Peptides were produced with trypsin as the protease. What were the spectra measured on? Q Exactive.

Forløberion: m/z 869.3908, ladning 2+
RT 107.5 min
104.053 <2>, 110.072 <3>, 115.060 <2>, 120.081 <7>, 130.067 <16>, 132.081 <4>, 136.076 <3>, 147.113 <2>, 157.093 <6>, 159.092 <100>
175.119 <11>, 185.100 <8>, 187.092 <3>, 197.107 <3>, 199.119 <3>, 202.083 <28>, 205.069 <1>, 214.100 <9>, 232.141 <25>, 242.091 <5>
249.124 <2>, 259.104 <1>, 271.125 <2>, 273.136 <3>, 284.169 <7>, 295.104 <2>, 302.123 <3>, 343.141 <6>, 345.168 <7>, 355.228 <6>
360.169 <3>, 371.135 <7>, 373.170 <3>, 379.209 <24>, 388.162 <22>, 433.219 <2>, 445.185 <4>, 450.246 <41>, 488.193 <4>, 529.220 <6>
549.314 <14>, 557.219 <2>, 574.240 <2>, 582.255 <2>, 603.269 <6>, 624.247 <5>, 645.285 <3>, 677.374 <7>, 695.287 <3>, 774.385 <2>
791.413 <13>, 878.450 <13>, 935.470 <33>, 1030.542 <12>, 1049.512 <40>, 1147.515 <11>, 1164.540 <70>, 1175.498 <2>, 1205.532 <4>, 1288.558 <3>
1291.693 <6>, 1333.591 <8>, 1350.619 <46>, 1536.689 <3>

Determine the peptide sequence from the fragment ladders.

With a charge of 2+, the precursor at m/z 869.3908 amounts to 1736.767 Da as a neutral molecule.

y ladder, starting at 19.018 for water plus a proton, read from the C-terminus:
y1 175.119: +156.101 = R
y2 232.141: +57.022 = G
y3 379.209: +147.068 = F
y4 450.246: +71.037 = A
y5 549.314: +99.068 = V
y6 677.374: +128.060 = Q
y7 791.413: +114.039 = N
y8 878.450: +87.037 = S
y9 935.470: +57.020 = G
y10 1049.512: +114.042 = N
y11 1164.540: +115.028 = D
y12 1350.619: +186.079 = W
y13 1536.689: +186.070 = W
Subtracting the last y ion from MH+: 201.09 = a gap that may be N + S (this step gives no order)

b ladder, starting at 1.007 for a proton, read from the N-terminus:
b2 202.083: +201.076 = a gap that may be N + S (this step gives no order)
b3 388.162: +186.079 = W
b4 574.240: +186.078 = W

These steps get as far as {201.076}WWDNGSNQVAFGR, leaving the gaps open.

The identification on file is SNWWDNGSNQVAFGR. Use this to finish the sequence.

Gap 201.076 -> SN (201.075)
The whole peptide comes to 1736.766 Da, against 1736.767 measured.

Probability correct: 0.99
What each peak is:
159.09	imm(W)
1164.54	y11+
1350.62	y12+
450.25	y4+
1049.51	y10+
935.47	y9+
202.08	b2+
232.14	y2+
379.21	y3+
388.16	b3+
549.31	y5+
791.41	y7+
878.45	y8+
1147.52	y11-NH3+
175.12	y1+
1333.59	y12-NH3+
371.14	b3-NH3+
677.37	y6+
120.08	imm(F)
488.19	internal-WWD
360.17	a3+
1536.69	y13+
774.39	y7-NH3+
557.22	b4-NH3+
574.24	b4+
433.22	y4-NH3+
259.10	internal-NGS